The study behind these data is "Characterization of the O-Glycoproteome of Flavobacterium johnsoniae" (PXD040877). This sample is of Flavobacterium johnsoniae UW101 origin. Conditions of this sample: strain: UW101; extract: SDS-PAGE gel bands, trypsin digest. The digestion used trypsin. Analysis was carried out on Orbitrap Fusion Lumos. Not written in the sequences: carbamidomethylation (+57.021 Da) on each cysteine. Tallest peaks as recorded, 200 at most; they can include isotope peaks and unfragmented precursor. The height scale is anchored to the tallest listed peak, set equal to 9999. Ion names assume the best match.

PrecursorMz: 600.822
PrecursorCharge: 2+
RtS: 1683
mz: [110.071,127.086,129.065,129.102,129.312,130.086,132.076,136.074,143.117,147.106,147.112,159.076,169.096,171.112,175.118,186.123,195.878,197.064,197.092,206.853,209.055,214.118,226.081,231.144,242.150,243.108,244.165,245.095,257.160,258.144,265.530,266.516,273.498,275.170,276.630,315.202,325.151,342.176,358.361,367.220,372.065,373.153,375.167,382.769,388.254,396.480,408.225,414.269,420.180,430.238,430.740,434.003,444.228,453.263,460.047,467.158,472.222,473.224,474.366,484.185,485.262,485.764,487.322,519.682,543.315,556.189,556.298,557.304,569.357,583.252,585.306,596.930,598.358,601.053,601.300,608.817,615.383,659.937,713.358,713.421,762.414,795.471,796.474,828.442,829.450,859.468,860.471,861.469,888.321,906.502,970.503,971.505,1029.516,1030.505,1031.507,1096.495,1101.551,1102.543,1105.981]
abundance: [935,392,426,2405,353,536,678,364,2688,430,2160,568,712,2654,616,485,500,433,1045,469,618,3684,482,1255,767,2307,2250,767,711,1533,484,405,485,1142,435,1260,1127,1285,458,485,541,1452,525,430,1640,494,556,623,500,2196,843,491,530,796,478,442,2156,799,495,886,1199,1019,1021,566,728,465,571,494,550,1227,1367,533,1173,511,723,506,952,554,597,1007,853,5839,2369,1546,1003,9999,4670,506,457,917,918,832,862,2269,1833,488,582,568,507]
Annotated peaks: 147.112 [y1], 275.170 [y2], 388.254 [y3], 487.322 [y4], 615.383 [y5], 762.414 [y6], 859.468 [y7], 430.238 [y7++], 214.118 [b2], 342.176 [b3], 129.102 [y1-H2O], 130.086 [y1-NH3], 257.160 [y2-H2O], 258.144 [y2-NH3], 598.358 [y5-NH3], 795.471 [y7-CH4SO], 970.503 [y8-NH3], 197.092 [b2-NH3], 325.151 [b3-NH3], 186.123 [a2], 373.153 [QPM(+15.99) internal], 375.167 [M(+15.99)QV internal], 472.222 [PM(+15.99)QV internal], 585.306 [PM(+15.99)QVI internal], 713.358 [PM(+15.99)QVIQ internal], 430.740 [y7++ isotope], 473.224 [PM(+15.99)QV internal isotope], 796.474 [y7-CH4SO isotope], 860.471 [y7 isotope], 861.469 [y7 2nd isotope], 971.505 [y8-NH3 isotope]
Proposed peptides:
* VNQPM(+15.99)QVIQK, confident, 99%
Modifications: oxidation on M5; Formula: C51H89N15O16S; Calculated mass: 1199.6332 Da; Cleavages seen: 8 of 9; Protein's organism: Flavobacterium johnsoniae; Observed mass: 1199.629 Da; Order not shown by the fragments: V1-N2